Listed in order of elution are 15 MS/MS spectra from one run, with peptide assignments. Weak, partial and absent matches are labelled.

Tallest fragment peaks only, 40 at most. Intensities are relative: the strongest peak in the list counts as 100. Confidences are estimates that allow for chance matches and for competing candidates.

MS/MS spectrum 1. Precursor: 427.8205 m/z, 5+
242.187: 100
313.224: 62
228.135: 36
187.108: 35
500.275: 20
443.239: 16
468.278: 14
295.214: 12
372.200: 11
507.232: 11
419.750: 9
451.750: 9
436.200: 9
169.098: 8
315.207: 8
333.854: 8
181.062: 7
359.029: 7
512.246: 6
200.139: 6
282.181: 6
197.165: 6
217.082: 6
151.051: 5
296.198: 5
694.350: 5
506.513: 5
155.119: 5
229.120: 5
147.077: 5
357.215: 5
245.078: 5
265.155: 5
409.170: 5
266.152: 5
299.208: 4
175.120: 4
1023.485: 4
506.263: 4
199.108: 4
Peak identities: {"y1": 175.120, "y4": 436.200, "y5": 507.232, "y9(2+)": 451.750, "y10(2+)": 500.275, "y10(3+)": 333.854, "y4-CH4SO": 372.200, "y9-CH4SO(2+)": 419.750, "y9-NH3(2+)": 443.239, "y10-CH4SO(2+)": 468.278}
Candidate sequences:
* [+42.0106]-ADEQEKKAGHPPAVKAGGM[+15.9949]R	90%
Modifications: acetylation on the N-terminus and oxidation on M19
Cleavages seen: 5 of 19
Observed mass: 2134.066 Da

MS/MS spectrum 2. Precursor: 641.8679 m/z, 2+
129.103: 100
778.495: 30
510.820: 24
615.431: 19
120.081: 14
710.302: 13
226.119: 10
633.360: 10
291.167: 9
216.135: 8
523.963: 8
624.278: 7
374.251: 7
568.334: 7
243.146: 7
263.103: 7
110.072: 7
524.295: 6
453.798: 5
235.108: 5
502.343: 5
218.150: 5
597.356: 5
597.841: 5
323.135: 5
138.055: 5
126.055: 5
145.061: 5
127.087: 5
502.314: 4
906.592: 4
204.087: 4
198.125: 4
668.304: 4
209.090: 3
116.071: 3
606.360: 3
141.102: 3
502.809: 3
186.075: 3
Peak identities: {"y2": 218.150, "y3": 374.251, "y4": 502.343, "y5": 615.431, "y6": 778.495, "y7": 906.592, "y7(2+)": 453.798, "y8(2+)": 510.820, "y9(2+)": 568.334, "b2": 263.103, "b5": 668.304, "b8-H2O(2+)": 524.295, "a2": 235.108, "prec-NH3(2+)": 633.360, "NK internal": 243.146, "immonium F": 120.081}
Candidate sequences:
* FDNKYLKRKA	99%
Modifications: none
Cleavages seen: 8 of 9
Observed mass: 1281.721 Da

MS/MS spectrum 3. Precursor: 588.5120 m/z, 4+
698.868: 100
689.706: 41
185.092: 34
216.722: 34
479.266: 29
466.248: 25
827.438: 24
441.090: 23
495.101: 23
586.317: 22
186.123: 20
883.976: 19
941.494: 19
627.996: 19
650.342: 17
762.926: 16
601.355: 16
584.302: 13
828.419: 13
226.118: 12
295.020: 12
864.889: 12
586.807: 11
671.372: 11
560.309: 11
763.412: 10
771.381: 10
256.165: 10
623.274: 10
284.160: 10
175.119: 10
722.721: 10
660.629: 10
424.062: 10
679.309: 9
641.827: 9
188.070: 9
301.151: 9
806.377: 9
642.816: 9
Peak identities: {"y7": 806.377, "y13(2+)": 679.309, "y17(2+)": 864.889, "y20(3+)": 660.629, "b7": 623.274}
Candidate sequences:
* GGAWGGHGGAWGGHGGWGHGRGHW	60%
Observed mass: 2350.019 Da

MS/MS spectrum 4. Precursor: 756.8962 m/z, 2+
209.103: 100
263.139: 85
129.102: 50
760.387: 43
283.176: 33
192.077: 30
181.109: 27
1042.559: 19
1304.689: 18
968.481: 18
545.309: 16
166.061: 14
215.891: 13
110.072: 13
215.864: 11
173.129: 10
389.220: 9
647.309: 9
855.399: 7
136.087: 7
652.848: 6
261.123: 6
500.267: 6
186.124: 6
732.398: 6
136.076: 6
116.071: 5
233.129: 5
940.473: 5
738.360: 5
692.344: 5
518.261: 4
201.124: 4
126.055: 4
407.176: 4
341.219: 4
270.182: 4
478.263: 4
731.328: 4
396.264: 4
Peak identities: {"y2": 263.139, "y5": 545.309, "y11": 1304.689, "y11(2+)": 652.848, "b2": 209.103, "b7": 855.399, "b8": 968.481, "a2": 181.109, "GK internal": 186.124, "PY-CO internal": 233.129, "PY internal": 261.123, "PGK internal": 283.176, "PYK internal": 389.220, "LPGK internal": 396.264, "PYKE internal": 518.261, "PYKEE internal": 647.309, "PYKEEL internal": 760.387, "immonium H": 110.072, "immonium Y": 136.076}
Candidate sequences:
* AHPYKEELPGKPF	90%
Modifications: none
Cleavages seen: 4 of 12
Observed mass: 1511.778 Da

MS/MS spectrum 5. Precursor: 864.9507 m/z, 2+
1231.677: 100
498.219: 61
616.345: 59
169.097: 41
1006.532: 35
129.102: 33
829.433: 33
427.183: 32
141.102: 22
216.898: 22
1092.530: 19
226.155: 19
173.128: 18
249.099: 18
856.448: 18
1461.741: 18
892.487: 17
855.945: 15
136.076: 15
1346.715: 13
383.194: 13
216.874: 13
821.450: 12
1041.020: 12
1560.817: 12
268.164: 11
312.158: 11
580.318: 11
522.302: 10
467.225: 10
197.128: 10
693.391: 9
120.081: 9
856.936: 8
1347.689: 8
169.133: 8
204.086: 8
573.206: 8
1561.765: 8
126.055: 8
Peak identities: {"y3": 467.225, "y4": 580.318, "y5": 693.391, "y6": 821.450, "y7": 892.487, "y8": 1006.532, "y10": 1231.677, "y10(2+)": 616.345, "y11": 1346.715, "y12": 1461.741, "y13": 1560.817, "y14(2+)": 829.433, "b2": 169.097, "b3": 268.164, "b4": 383.194, "b5": 498.219, "a2": 141.102, "prec-H2O(2+)": 855.945, "prec-NH3(2+)": 856.448, "PV-CO internal": 169.133, "PV internal": 197.128, "PK internal": 226.155, "PVD internal": 312.158, "PVDD internal": 427.183, "immonium Y": 136.076}
Candidate sequences:
* APVDDPKNAQILRYE	99%
Modifications: none
Cleavages seen: 11 of 14
Observed mass: 1727.887 Da

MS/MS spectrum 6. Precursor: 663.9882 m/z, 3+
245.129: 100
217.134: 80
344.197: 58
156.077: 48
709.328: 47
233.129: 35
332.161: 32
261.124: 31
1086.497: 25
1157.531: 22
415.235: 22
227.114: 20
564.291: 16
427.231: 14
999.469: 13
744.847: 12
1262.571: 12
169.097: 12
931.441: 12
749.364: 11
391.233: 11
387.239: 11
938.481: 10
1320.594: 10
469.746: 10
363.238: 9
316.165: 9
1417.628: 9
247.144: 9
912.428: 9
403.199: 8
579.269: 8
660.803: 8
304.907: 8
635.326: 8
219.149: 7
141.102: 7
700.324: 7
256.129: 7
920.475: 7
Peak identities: {"y1": 156.077, "y2": 227.114, "y4": 427.231, "y5": 564.291, "y6": 635.326, "y7": 749.364, "y8": 912.428, "y9": 999.469, "y10": 1086.497, "y11": 1157.531, "y11(2+)": 579.269, "y12": 1320.594, "y12(2+)": 660.803, "y13(2+)": 709.328, "y14(2+)": 744.847, "b3": 256.129, "b4": 403.199, "y13-H2O(2+)": 700.324, "APF internal": 316.165, "APY internal": 332.161, "PFV internal": 344.197, "APFV internal": 415.235}
Candidate sequences:
* SAPFVAPYASSYNAHSIAH	99%
Modifications: none
Cleavages seen: 15 of 18
Observed mass: 1988.943 Da

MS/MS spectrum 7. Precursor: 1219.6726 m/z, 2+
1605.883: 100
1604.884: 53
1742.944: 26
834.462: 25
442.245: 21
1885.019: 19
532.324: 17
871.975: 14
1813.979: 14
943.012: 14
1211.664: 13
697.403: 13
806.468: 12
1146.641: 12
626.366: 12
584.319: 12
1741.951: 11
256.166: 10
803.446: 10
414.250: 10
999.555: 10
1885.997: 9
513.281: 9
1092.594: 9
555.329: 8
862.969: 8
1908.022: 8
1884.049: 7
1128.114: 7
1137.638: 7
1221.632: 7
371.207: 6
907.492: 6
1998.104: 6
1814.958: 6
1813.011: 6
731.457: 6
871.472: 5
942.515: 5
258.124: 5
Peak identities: {"y4": 532.324, "y6": 731.457, "y13": 1604.884, "y14": 1741.951, "y14(2+)": 871.472, "y16(2+)": 942.515, "b3": 256.166, "b4": 442.245, "b5": 555.329, "b6": 626.366, "b7": 697.403, "b8": 834.462, "a4": 414.250, "a8": 806.468, "LAW internal": 371.207, "y13 iso1": 1605.883}
Candidate sequences:
* ALAWIAAHPQKEEYVAKPLRF	90%
Modifications: none
Cleavages seen: 8 of 20
Observed mass: 2437.331 Da

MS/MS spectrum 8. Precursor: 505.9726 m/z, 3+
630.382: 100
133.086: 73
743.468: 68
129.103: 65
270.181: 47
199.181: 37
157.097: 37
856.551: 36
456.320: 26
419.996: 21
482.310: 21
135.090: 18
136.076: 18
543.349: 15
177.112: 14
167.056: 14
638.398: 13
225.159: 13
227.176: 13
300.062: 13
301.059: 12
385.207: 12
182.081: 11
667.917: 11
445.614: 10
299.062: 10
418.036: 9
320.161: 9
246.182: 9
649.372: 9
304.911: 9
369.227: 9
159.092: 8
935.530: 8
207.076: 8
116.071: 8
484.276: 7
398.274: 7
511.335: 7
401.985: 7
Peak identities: {"y1": 182.081, "y8": 935.530, "b3": 369.227, "b4": 482.310, "b6": 638.398, "b9(2+)": 511.335, "b12(2+)": 667.917, "immonium Y": 136.076}
Candidate sequences:
* [+42.0106]-ARVLVGVKRVVDY	90%
Modifications: acetylation on the N-terminus
Cleavages seen: 6 of 12
Observed mass: 1514.896 Da

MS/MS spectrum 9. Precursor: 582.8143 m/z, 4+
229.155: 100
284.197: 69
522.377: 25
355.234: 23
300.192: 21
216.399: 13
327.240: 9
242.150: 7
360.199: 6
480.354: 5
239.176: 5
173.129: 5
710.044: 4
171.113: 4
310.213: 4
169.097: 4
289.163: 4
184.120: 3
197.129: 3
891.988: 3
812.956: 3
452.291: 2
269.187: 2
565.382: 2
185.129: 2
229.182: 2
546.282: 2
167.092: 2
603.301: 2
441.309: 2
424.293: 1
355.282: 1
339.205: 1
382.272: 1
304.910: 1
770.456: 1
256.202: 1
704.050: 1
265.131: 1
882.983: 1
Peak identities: {"y3": 289.163, "y4": 360.199, "y5": 546.282, "y6": 603.301, "y21(3+)": 710.044, "b16(2+)": 812.956, "b18(2+)": 891.988, "y5-NH3(2+)": 265.131, "b18-H2O(2+)": 882.983, "a2": 173.129}
Candidate sequences:
* TVDSLWGRLRGVGGLGTGWAGGR	90%
Modifications: none
Cleavages seen: 6 of 22
Observed mass: 2327.228 Da

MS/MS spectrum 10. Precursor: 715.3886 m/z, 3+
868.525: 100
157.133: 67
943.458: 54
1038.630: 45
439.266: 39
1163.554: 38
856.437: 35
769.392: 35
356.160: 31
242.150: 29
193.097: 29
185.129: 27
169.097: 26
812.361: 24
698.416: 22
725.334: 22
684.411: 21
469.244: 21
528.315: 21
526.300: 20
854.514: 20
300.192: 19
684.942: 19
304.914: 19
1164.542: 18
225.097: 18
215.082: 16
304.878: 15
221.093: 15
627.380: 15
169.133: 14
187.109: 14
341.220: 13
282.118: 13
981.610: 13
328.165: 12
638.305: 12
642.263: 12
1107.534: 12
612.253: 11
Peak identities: {"y4": 439.266, "y5": 526.300, "y7": 769.392, "y8": 856.437, "y9": 943.458, "y11": 1163.554, "b2": 185.129, "b3": 242.150, "b4": 341.220, "b10": 868.525, "b11": 981.610, "b12": 1038.630, "a2": 157.133, "GY-CO internal": 193.097, "GY internal": 221.093, "SH internal": 225.097, "SHG internal": 282.118}
Candidate sequences:
* AIGVKTLGAGLGYSSGWSHGLI	99%
Modifications: none
Cleavages seen: 11 of 21
Observed mass: 2143.144 Da

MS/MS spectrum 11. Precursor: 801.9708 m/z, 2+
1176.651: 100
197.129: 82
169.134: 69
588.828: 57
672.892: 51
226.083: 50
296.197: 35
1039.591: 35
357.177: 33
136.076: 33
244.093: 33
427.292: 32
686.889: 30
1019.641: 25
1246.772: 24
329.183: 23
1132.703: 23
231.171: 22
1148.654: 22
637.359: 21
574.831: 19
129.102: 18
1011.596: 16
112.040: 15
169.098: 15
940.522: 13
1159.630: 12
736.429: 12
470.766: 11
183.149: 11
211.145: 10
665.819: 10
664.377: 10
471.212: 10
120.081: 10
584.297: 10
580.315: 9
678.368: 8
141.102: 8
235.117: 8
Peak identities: {"y2": 231.171, "y4": 427.292, "y9": 1019.641, "y11": 1246.772, "b2": 244.093, "b3": 357.177, "b8": 940.522, "b8(2+)": 470.766, "b9": 1039.591, "b10": 1176.651, "b10(2+)": 588.828, "b11(2+)": 637.359, "b12(2+)": 686.889, "b13(2+)": 736.429, "b2-H2O": 226.083, "b10-NH3": 1159.630, "b10-NH3(2+)": 580.315, "a3": 329.183, "a9": 1011.596, "a10": 1148.654, "PV-CO internal": 169.134, "PV internal": 197.129, "HP internal": 235.117, "PVV internal": 296.197}
Candidate sequences:
* [+42.0106]-SNLNLTVRVHPVVL	99%
Modifications: acetylation on the N-terminus
Cleavages seen: 9 of 13
Observed mass: 1601.927 Da

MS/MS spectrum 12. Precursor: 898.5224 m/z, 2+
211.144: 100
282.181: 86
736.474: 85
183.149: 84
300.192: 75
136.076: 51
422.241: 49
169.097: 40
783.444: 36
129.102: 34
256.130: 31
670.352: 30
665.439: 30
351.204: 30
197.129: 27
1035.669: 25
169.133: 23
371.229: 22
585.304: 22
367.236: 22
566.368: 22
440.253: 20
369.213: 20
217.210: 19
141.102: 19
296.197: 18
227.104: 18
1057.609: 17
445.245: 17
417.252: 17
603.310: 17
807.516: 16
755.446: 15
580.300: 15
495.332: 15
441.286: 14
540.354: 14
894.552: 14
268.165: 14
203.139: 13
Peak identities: {"y2": 203.139, "y3": 300.192, "y4": 371.229, "b3": 256.130, "b4": 369.213, "b5": 440.253, "b6": 603.310, "y3-H2O": 282.181, "b4-H2O": 351.204, "b5-H2O": 422.241, "b6-H2O": 585.304, "APV internal": 268.165, "PVV internal": 296.197, "APVV internal": 367.236, "PLAY internal": 445.245, "PVVAK internal": 495.332, "PVVAKA internal": 566.368, "immonium Y": 136.076}
Candidate sequences:
* SAPLAYSAPVVAKAVAPLA	90%
Modifications: none
Cleavages seen: 7 of 18
Observed mass: 1795.030 Da

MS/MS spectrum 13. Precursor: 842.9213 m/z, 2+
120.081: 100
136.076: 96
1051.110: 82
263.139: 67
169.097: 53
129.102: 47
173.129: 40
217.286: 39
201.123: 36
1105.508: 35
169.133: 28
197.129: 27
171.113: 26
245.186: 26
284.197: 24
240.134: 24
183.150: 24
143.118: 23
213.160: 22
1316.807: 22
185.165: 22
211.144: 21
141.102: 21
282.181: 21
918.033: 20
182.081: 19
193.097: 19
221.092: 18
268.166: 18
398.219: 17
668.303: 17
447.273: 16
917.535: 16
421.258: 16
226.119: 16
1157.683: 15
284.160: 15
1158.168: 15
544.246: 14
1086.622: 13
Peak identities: {"y2": 245.186, "b3": 398.219, "b12": 1105.508, "b12-H2O(2+)": 544.246, "b14-H2O(2+)": 668.303, "immonium F": 120.081}
Candidate sequences:
* IFHSFGGGTGSGFTSLL	60%
Observed mass: 1683.828 Da

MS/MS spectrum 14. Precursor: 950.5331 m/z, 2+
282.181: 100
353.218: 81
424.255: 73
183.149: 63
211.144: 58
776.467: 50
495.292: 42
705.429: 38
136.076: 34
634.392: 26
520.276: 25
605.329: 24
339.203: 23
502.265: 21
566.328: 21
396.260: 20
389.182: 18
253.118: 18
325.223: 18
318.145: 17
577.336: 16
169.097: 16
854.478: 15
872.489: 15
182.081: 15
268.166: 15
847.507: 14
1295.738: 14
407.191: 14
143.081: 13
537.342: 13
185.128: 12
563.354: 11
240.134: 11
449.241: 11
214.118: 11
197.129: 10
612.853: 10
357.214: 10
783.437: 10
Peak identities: {"y1": 182.081, "y2": 253.118, "y6": 605.329, "b2": 185.128, "b4": 449.241, "b5": 520.276, "b9": 872.489, "b14": 1295.738, "b5-H2O": 502.265, "b8-H2O": 783.437, "b9-H2O": 854.478, "AAA internal": 214.118, "AAP internal": 240.134, "APL internal": 282.181, "APLA internal": 353.218, "AYTA internal": 407.191, "PLAAA internal": 424.255, "PLAAPL internal": 563.354, "immonium Y": 136.076}
Candidate sequences:
* LAYTAPLAAPLAAAPIAAAY	90%
Modifications: none
Cleavages seen: 7 of 19
Observed mass: 1899.052 Da

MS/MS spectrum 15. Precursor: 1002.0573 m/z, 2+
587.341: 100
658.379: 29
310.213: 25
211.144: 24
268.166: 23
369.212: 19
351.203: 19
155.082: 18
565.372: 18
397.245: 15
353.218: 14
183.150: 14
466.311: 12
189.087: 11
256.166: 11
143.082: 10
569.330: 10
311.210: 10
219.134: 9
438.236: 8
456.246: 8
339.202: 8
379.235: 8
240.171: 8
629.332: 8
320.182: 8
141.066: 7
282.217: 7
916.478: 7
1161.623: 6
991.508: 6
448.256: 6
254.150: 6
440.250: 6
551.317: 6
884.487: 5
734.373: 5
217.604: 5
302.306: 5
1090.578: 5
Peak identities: {"b2": 211.144, "y2-H2O": 143.082, "y3-H2O": 256.166, "b9-H2O": 916.478, "a2": 183.150}
Candidate sequences:
* LPLVSSYSSLGVAPGLTSIAA	60%
Observed mass: 2002.100 Da

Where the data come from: The sample was sourced from Hermetia illucens. The study looks for antimicrobial peptides that black soldier fly larvae make when challenged with the sulfate-reducing bacterium Desulfovibrio vulgaris. Fifth-instar larvae injected with D. vulgaris were compared with untreated control larvae by peptidomics, and upregulated peptides were screened as antimicrobial candidates. Whole larvae collected 24 h after injection were ground in liquid nitrogen and lysed in 8 M urea with protease inhibitor, sonicated and centrifuged; peptides were collected by ultrafiltration and analysed by EASY-nLC 1200 nanoLC-MS/MS on a Q Exactive HF-X. Recorded for this sample: material: whole larvae; time: fifth-instar larvae, 24 h after challenge; treatment: untreated control; extract: 8 M urea lysate, ultrafiltration filtrate (peptides). Enzyme field: none; sample not digested. Which instrument and fragmentation? Q Exactive HF-X and HCD.